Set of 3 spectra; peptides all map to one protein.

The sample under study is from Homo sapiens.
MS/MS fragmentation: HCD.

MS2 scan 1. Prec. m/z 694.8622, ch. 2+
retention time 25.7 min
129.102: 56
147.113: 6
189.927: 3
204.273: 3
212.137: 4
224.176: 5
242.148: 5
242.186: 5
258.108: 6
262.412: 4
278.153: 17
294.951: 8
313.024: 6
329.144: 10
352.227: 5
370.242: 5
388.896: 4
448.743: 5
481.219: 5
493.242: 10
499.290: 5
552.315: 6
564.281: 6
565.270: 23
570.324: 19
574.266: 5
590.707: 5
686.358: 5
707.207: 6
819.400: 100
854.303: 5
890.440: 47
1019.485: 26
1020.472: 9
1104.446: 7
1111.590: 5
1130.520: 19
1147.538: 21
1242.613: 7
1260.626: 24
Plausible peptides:
1) KLQEAPSAASQMK	near certain
Fragment annotation:
129.102: 56 "y1-H2O"
147.113: 6 "y1"
189.927: 3 "?"
204.273: 3 "?"
212.137: 4 "?"
224.176: 5 "b2-H2O"
242.148: 5 "LQ internal"
242.186: 5 "b2"
258.108: 6 "QE internal"
262.412: 4 "?"
278.153: 17 "y2"
294.951: 8 "?"
313.024: 6 "?"
329.144: 10 "QEA internal"
352.227: 5 "?"
370.242: 5 "b3"
388.896: 4 "?"
448.743: 5 "b9++"
481.219: 5 "?"
493.242: 10 "y4"
499.290: 5 "b4"
552.315: 6 "b5-H2O"
564.281: 6 "y5"
565.270: 23 "y11-H2O++"
570.324: 19 "b5"
574.266: 5 "y11++"
590.707: 5 "?"
686.358: 5 "precursor-NH3++"
707.207: 6 "?"
819.400: 100 "y8"
854.303: 5 "?"
890.440: 47 "y9"
1019.485: 26 "y10"
1020.472: 9 "?"
1104.446: 7 "?"
1111.590: 5 "?"
1130.520: 19 "y11-NH3"
1147.538: 21 "y11"
1242.613: 7 "b12"
1260.626: 24 "y12"

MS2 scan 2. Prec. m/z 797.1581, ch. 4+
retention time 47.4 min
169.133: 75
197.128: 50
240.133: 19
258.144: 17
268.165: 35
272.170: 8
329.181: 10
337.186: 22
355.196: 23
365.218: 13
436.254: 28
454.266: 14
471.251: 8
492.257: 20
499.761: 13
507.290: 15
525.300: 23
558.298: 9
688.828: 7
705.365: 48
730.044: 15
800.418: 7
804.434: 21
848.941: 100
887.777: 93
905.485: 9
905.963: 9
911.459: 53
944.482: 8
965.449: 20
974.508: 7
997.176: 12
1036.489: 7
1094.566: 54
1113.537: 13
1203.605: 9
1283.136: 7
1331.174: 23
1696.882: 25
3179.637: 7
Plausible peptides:
1) PVASVAPSASMPGSHLPPLYLDGHVFASQPR	near certain
Fragment annotation:
169.133: 75 "a2"
197.128: 50 "b2"
240.133: 19 "VAS-H2O internal"
258.144: 17 "VAS internal"
268.165: 35 "b3"
272.170: 8 "y2"
329.181: 10 "ASVA internal"
337.186: 22 "b4-H2O"
355.196: 23 "b4"
365.218: 13 "?"
436.254: 28 "b5-H2O"
454.266: 14 "b5"
471.251: 8 "y8++"
492.257: 20 "PGSHL internal"
499.761: 13 "y9++"
507.290: 15 "b6-H2O"
525.300: 23 "b6"
558.298: 9 "y5"
688.828: 7 "b15++"
705.365: 48 "y6"
730.044: 15 "y20+++"
800.418: 7 "y14++"
804.434: 21 "y7"
848.941: 100 "y15++"
887.777: 93 "y25+++"
905.485: 9 "y16++"
905.963: 9 "?"
911.459: 53 "y26+++"
944.482: 8 "y27+++"
965.449: 20 "?"
974.508: 7 "?"
997.176: 12 "y29+++"
1036.489: 7 "?"
1094.566: 54 "b22++"
1113.537: 13 "y10"
1203.605: 9 "y22++"
1283.136: 7 "?"
1331.174: 23 "y25++"
1696.882: 25 "y15"
3179.637: 7 "?"

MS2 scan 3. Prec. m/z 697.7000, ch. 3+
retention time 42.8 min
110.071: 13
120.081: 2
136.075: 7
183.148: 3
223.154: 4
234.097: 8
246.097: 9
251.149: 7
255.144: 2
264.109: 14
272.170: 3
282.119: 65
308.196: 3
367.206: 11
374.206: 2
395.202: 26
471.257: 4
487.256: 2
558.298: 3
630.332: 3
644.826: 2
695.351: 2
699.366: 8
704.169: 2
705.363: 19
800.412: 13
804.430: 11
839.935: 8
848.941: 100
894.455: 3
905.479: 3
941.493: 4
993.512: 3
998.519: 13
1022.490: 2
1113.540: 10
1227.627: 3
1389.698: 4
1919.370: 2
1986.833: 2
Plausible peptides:
1) GSHLPPLYLDGHVFASQPR	very likely
Fragment annotation:
110.071: 13 "immonium H"
120.081: 2 "immonium F"
136.075: 7 "immonium Y"
183.148: 3 "?"
223.154: 4 "HL-CO internal"
234.097: 8 "?"
246.097: 9 "?"
251.149: 7 "HL internal"
255.144: 2 "y2-NH3"
264.109: 14 "b3-H2O"
272.170: 3 "y2"
282.119: 65 "b3"
308.196: 3 "LPP internal"
367.206: 11 "a4"
374.206: 2 "PLY internal"
395.202: 26 "b4"
471.257: 4 "y8++"
487.256: 2 "y4"
558.298: 3 "y5"
630.332: 3 "?"
644.826: 2 "?"
695.351: 2 "y12++"
699.366: 8 "PPLYLD internal"
704.169: 2 "?"
705.363: 19 "y6"
800.412: 13 "y14++"
804.430: 11 "y7"
839.935: 8 "y15-H2O++"
848.941: 100 "y15++"
894.455: 3 "?"
905.479: 3 "y16++"
941.493: 4 "y8"
993.512: 3 "?"
998.519: 13 "y9"
1022.490: 2 "?"
1113.540: 10 "y10"
1227.627: 3 "?"
1389.698: 4 "y12"
1919.370: 2 "?"
1986.833: 2 "?"

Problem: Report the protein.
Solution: Protein PRRC2B (PRRC2B, Q5JSZ5).